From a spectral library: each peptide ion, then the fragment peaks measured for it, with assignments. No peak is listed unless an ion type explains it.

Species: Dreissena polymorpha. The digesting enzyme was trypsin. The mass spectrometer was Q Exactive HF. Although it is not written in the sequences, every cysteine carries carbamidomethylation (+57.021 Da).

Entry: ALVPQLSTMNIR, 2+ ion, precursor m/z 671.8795
101.071 11 imm(Q)
104.053 8 imm(M)
157.133 45 a2
175.119 34 y1
185.128 74 b2
284.197 8 b3
288.202 7 y2
339.203 14 int PQL
472.751 9 y8-H2O(2+)
521.772 15 y9-NH3(2+)
530.286 35 y9(2+)
533.285 4 y4
634.333 11 y5
721.366 48 y6
834.449 77 y7
945.484 8 y8-NH3
962.505 25 y8
1042.535 7 y9-NH3
1059.561 100 y9
How sure: high